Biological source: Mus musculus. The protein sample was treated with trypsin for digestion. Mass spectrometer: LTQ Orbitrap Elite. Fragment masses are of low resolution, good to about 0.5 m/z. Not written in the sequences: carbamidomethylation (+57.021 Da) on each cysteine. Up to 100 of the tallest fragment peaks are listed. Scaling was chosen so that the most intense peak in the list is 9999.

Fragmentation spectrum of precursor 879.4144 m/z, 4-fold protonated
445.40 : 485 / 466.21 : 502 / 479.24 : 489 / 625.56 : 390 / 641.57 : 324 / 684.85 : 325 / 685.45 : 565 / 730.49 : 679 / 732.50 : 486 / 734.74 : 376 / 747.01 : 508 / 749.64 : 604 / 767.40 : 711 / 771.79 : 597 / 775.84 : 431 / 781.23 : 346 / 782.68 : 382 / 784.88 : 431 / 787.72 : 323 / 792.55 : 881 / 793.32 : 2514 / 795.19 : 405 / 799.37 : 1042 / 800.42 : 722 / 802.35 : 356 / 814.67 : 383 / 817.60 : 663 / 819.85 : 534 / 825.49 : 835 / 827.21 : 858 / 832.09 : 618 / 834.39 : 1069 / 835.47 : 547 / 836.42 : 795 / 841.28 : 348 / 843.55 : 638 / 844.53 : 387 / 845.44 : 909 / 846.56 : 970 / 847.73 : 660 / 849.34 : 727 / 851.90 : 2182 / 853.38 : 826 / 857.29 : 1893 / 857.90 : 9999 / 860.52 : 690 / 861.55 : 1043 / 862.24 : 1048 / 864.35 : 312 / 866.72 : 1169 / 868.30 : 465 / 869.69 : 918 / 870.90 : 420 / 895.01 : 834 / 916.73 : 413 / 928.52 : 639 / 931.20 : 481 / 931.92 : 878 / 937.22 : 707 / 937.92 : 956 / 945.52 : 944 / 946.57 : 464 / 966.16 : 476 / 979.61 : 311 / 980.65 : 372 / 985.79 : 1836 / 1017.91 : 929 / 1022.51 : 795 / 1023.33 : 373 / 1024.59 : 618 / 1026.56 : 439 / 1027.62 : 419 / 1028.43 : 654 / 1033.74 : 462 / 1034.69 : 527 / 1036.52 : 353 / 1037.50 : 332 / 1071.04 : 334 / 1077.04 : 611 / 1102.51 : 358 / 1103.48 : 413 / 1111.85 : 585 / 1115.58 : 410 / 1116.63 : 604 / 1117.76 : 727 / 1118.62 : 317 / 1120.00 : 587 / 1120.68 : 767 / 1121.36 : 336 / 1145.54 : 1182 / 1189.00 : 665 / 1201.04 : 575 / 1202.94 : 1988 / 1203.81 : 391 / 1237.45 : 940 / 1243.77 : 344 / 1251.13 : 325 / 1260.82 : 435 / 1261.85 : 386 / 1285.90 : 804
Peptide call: SSEEQKQQPPHSSSQQHSETQGPEFSRPPPR
ID confidence: 90%
Other candidates: nothing close
Elemental formula: C146H224N48O54 | Protein: Ubiquinone biosynthesis protein COQ9, mitochondrial (Coq9, Q8K1Z0) | Protein's organism: Mus musculus | Order not fixed by the main ion series: S1-Q8, P10-Q16, H17-R27, P28-R31
Peaks accounted for:
466.21  y4
799.37  b7-H2O
857.90  y23^3
861.55  y15^2
945.52  b8
946.57  b8 13C
985.79  y26^3 or y8
1237.45  y22^2
1285.90  y23^2